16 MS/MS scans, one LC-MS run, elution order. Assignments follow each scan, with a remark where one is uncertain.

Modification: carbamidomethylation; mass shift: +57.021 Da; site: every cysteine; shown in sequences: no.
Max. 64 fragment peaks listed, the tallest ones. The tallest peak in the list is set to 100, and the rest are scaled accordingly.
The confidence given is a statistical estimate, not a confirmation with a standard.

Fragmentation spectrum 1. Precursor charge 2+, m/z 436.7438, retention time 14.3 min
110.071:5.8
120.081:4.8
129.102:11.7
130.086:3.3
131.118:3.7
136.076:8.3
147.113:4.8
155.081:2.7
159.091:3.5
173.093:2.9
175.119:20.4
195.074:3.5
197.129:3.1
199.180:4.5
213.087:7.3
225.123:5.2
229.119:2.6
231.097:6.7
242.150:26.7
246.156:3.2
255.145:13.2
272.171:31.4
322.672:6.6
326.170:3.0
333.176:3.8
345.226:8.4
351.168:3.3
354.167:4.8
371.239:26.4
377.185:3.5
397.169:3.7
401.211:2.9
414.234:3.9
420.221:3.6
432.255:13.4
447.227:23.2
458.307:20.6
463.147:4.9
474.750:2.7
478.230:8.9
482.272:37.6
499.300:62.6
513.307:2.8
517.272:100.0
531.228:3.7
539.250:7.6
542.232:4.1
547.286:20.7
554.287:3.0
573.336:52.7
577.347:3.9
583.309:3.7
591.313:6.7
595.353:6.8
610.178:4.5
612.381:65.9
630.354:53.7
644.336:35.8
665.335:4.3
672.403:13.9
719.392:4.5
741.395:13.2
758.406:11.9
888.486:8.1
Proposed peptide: EAVDIVAR
Conf.: good, 90%
Calculated monoisotopic mass: 871.4763 Da; Precursor error: -3.8 ppm; Source protein: PPM-type phosphatase domain-containing protein (PPAR00522_LOCUS8103, A0A7S0YI47)
Identified fragments:
573.336 y5
458.307 y4
175.119 y1
672.403 y6
345.226 y3
397.169 b4-H2O
246.156 y2
173.093 a2

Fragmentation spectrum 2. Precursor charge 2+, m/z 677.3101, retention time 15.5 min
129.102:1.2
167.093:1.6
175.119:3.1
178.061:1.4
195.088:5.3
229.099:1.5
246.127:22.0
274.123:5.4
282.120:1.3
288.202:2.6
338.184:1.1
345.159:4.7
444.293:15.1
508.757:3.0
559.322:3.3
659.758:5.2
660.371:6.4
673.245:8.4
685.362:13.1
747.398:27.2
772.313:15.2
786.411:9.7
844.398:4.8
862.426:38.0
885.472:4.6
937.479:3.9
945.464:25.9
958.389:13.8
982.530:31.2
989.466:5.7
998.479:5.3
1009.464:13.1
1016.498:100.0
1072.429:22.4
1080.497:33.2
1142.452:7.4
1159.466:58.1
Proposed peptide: unidentified

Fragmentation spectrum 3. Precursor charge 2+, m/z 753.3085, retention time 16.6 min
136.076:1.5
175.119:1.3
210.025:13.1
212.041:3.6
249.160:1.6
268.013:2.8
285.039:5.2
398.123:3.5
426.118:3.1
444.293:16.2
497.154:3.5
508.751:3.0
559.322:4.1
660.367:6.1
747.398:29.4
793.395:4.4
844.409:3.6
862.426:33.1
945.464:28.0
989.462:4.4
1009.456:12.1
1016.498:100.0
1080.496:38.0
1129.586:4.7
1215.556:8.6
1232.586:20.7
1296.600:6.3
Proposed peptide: no peptide assigned

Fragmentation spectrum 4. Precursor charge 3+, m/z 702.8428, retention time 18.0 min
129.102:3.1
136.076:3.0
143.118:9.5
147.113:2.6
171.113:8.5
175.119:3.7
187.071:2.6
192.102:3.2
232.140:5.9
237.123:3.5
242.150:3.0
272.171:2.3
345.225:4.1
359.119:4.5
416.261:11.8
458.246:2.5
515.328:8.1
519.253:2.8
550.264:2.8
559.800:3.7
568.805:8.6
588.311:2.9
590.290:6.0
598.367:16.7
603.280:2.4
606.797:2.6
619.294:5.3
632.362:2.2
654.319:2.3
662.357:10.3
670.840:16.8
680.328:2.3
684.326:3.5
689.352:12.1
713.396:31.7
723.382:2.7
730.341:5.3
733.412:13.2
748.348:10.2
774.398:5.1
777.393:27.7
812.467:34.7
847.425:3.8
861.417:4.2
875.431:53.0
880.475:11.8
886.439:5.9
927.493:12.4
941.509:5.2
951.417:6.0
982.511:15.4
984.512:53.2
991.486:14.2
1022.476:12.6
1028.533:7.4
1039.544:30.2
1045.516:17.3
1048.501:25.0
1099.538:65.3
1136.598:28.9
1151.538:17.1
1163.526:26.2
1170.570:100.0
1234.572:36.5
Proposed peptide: none found

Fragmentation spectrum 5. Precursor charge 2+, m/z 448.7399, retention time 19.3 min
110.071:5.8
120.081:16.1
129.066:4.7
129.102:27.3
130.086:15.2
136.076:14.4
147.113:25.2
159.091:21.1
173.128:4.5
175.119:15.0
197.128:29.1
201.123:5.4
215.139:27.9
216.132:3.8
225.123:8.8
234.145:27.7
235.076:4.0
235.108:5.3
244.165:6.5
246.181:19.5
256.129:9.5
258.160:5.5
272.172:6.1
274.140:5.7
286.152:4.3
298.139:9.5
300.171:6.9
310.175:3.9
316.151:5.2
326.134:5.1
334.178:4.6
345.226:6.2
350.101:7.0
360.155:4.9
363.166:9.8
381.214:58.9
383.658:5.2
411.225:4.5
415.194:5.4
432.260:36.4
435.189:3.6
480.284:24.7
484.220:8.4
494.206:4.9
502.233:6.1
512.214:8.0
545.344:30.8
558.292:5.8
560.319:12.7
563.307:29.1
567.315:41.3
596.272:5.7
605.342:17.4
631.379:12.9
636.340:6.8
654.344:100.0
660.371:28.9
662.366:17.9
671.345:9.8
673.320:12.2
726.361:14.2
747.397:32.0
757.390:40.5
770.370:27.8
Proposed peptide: ELSSVFSK
Conf.: firm, 98%
Calculated monoisotopic mass: 895.4651 Da; Precursor error: +0.2 ppm; Source protein: Sterol 14-demethylase (PPAR00522_LOCUS5680, A0A7S0UU60)
Identified fragments:
654.344 y6
381.214 y3
567.315 y5
215.139 a2
234.145 y2
129.102 y1-H2O
147.113 y1
480.284 y4
120.081 immonium F
130.086 y1-NH3
256.129 internal-SSV-H2O
225.123 b2-H2O
636.340 y6-H2O
274.140 internal-SSV
334.178 internal-SVF
216.132 y2-H2O

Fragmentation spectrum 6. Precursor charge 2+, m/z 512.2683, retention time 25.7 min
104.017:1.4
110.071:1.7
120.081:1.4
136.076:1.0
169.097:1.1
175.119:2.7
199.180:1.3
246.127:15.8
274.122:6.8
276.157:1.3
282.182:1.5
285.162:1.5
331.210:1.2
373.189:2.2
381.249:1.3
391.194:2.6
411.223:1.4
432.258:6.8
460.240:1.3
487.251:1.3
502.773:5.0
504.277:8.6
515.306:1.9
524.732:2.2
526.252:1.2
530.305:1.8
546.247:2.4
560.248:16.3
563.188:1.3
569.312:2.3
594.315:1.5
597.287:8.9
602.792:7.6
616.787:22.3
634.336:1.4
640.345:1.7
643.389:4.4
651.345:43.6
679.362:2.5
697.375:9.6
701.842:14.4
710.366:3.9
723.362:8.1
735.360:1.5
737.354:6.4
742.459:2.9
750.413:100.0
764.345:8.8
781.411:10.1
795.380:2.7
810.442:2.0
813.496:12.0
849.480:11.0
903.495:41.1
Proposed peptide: unknown

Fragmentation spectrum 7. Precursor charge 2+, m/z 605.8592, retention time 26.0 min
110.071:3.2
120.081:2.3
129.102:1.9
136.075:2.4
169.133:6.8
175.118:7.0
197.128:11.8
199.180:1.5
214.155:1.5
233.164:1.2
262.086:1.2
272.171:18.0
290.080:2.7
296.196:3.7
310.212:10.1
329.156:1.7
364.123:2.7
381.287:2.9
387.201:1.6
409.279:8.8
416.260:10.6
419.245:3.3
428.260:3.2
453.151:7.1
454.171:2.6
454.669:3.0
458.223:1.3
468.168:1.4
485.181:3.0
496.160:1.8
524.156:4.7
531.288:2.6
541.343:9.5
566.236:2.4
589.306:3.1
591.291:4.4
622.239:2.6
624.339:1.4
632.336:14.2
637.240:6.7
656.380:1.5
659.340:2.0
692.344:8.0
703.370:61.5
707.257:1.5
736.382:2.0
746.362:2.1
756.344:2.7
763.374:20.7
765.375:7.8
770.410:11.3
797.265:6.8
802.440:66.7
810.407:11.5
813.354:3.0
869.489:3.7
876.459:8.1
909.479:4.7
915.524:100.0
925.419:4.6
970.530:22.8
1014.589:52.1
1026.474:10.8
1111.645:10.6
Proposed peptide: no reliable match

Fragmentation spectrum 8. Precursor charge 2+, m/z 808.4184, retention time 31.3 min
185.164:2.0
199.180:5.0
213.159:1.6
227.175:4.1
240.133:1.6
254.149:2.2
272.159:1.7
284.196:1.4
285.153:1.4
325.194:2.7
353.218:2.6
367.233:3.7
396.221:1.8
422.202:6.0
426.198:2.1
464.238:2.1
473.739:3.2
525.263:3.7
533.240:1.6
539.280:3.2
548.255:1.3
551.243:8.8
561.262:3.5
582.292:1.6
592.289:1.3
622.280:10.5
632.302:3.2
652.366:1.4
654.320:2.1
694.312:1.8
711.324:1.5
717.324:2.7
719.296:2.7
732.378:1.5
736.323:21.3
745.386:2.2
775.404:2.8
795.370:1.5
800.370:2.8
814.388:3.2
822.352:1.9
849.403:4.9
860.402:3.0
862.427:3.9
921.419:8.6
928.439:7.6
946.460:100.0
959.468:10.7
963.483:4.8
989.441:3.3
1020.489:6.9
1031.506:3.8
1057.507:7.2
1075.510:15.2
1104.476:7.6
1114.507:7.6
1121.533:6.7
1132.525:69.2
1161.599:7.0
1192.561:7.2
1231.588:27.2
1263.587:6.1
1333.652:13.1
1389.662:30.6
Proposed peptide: VLVSIDEDLAPSDSR
Conf.: fair, 65%
Identified fragments:
1104.476 y10
422.202 y8-NH3++
561.262 y5
989.441 y9
632.302 y6
860.402 y8
745.386 y7
185.164 a2
213.159 b2

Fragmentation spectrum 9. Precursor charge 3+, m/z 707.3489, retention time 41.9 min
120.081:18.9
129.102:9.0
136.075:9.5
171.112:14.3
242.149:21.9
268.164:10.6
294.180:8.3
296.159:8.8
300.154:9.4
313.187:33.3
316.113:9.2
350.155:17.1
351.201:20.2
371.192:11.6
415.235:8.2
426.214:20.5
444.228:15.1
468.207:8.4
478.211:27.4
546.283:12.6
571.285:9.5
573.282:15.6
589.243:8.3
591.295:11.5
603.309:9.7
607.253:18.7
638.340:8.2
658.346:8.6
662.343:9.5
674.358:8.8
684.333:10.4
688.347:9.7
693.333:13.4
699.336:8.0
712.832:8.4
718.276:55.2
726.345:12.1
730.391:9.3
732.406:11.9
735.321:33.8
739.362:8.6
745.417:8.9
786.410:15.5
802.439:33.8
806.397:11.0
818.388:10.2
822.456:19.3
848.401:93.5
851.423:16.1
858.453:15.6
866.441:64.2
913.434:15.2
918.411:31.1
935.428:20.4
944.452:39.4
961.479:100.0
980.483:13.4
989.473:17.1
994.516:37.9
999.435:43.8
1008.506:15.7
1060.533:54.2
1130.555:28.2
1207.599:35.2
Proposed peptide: unassigned

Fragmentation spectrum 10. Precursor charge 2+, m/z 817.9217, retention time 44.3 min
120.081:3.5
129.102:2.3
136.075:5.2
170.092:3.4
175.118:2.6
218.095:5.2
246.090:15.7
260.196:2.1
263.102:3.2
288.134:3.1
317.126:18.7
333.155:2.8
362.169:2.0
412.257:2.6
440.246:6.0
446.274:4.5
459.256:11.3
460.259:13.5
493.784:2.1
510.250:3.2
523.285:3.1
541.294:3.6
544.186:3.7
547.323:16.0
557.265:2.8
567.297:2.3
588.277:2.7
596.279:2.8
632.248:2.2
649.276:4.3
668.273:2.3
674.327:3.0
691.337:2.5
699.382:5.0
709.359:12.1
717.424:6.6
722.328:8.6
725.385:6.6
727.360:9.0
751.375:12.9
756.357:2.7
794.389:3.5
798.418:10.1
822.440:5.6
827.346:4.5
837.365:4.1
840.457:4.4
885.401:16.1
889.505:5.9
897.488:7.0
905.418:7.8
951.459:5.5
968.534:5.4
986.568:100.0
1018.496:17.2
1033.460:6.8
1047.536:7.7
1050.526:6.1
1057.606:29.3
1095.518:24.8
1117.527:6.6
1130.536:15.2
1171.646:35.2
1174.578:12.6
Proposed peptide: DFVVGVLSEEELGNK
Conf.: tentative, 55%
Identified fragments:
1018.496 y9
1174.578 y11
905.418 y8
120.081 immonium F
263.102 b2
129.102 y1-H2O
362.169 b3

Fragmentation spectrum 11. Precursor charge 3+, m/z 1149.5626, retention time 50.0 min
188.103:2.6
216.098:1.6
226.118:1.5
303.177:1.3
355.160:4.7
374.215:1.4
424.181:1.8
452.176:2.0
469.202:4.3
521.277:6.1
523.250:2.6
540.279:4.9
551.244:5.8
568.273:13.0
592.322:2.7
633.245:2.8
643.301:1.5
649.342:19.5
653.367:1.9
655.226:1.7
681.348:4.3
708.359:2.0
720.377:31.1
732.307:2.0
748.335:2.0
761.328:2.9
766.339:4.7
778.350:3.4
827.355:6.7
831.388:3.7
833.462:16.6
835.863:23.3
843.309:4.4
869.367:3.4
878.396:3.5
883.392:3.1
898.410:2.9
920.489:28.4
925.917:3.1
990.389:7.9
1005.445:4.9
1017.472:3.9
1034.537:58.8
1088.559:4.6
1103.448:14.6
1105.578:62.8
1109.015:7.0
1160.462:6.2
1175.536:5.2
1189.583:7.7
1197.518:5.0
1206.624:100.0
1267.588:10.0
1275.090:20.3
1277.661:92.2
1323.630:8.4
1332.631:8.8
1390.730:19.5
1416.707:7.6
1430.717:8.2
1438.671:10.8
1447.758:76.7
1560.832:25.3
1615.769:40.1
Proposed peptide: unassigned

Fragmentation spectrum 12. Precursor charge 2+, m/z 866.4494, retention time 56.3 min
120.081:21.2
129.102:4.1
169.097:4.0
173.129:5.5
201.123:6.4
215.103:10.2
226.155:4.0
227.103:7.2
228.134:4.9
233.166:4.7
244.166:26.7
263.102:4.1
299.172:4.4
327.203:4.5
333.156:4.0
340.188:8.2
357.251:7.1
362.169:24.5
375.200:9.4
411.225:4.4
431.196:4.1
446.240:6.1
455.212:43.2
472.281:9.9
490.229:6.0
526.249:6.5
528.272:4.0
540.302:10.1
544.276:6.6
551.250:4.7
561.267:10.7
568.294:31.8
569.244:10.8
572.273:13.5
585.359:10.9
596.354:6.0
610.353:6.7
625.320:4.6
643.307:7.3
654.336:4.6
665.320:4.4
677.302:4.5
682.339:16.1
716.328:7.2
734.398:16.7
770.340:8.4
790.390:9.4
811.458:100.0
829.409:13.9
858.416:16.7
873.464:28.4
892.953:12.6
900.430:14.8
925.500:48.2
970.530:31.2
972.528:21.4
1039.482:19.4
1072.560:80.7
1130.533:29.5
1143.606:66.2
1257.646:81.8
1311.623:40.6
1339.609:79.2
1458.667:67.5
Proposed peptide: no peptide assigned

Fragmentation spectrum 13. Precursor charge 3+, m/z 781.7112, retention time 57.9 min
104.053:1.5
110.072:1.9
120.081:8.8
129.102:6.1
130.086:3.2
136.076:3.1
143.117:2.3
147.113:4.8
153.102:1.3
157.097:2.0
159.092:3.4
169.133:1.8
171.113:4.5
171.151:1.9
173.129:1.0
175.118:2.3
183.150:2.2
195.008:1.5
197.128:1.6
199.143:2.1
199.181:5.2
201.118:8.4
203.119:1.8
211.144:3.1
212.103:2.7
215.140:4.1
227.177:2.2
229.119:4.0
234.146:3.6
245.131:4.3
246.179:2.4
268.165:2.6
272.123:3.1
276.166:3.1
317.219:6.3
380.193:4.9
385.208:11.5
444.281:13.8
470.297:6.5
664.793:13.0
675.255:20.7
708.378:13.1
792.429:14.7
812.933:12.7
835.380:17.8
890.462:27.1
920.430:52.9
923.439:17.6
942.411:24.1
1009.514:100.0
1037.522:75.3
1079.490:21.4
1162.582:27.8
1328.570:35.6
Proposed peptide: no peptide assigned

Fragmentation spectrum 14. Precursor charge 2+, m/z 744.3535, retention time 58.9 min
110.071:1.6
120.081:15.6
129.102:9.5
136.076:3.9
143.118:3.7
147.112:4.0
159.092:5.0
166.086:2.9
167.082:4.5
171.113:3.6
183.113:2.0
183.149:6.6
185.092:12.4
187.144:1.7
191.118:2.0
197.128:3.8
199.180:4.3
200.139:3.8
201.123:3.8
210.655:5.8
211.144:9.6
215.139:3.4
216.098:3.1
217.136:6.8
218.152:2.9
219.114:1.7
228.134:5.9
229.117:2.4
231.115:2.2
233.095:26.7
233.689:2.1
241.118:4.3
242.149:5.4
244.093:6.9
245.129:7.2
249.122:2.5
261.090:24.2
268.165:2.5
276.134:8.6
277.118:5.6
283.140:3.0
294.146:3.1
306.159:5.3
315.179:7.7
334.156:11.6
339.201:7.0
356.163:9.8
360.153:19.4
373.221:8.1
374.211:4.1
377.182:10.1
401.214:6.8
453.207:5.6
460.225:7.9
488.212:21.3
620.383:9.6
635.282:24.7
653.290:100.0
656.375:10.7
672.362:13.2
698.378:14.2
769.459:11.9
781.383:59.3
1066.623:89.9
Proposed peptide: EMIFWKPFDQF
Conf.: fair, 65%
Identified fragments:
653.290 y5
781.383 y6
233.095 a2
635.282 y5-H2O
261.090 b2
488.212 internal-PFDQ
360.153 internal-PFD
120.081 immonium F
356.163 b3-H2O
276.134 y2-H2O
373.221 internal-KPF
277.118 y2-NH3
159.092 immonium W
294.146 y2
166.086 y1

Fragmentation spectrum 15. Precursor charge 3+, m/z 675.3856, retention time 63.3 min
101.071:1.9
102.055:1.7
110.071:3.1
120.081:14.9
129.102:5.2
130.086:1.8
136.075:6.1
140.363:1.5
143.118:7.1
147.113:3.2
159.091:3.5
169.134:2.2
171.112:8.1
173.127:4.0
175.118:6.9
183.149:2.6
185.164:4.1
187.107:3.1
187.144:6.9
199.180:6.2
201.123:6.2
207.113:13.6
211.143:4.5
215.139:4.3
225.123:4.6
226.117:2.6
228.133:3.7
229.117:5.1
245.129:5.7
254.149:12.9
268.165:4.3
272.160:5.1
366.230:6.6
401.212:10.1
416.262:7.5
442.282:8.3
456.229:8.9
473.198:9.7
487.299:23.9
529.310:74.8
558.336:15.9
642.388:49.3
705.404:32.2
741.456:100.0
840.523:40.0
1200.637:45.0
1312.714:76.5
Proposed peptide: unassigned

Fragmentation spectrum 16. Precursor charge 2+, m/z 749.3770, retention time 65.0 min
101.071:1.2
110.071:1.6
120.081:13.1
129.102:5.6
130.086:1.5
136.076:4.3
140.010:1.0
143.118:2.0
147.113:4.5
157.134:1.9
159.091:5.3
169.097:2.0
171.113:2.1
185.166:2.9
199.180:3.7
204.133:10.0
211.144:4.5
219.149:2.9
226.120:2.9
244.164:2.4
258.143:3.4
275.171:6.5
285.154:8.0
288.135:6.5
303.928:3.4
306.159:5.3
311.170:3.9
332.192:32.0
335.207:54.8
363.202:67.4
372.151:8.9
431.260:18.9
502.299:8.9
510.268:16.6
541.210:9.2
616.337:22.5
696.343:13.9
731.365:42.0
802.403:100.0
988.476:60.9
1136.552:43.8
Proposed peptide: unknown

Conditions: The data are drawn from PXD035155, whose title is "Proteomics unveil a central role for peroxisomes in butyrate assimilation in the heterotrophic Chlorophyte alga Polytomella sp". Sample source (organism): Polytomella sp. SAG 198.80. The protease used was trypsin. The mass spectrometer used for acquisition was Q Exactive HF.